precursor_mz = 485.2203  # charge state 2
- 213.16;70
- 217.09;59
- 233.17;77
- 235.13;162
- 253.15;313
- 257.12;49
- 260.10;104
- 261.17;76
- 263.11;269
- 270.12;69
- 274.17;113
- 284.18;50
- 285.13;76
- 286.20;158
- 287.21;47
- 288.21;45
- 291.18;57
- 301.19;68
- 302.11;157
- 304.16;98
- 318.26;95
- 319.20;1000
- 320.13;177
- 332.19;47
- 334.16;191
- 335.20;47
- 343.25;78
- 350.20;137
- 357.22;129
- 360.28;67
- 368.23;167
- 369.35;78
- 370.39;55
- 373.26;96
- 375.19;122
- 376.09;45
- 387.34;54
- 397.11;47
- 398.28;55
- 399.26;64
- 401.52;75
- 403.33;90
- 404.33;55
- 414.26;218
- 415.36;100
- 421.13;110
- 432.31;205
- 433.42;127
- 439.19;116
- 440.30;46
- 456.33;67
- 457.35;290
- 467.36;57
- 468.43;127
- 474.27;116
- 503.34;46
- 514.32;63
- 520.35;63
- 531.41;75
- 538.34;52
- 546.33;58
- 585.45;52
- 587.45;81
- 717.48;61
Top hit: NGFLVADM[+15.9949]S (confidence 99%)
Monoisotopic mass: 968.4273 Da; Cleavage: one end was not made by the enzyme
Matched peaks: 253.15 (y2+), 368.23 (y3+), 439.19 (y4+), 538.34 (y5+), 319.20 (b3+), 432.31 (b4+), 531.41 (b5+), 717.48 (b7+), 235.13 (y2-H2O+), 350.20 (y3-H2O+), 520.35 (y5-H2O+), 301.19 (b3-H2O+), 302.11 (b3-NH3+), 414.26 (b4-H2O+), 514.32 (b5-NH3+), 585.45 (b6-NH3+), 291.18 (a3+), 503.34 (a5+), 440.30 (y4+ 13C)

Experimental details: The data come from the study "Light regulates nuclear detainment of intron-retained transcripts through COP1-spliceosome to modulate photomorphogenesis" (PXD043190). The sample derives from Arabidopsis thaliana. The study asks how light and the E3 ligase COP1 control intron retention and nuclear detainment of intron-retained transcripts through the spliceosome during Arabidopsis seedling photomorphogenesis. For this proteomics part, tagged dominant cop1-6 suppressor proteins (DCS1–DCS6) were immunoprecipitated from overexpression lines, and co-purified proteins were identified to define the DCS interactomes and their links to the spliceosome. The sample: genotype: DCS4 overexpression (Flag tag); treatment: immunoprecipitation bait DCS4 (Flag tag). Digestion of the proteins employed trypsin. Peptides were fragmented with HCD and the spectra were recorded on Orbitrap Fusion. Fragment tolerance: 0.5 m/z.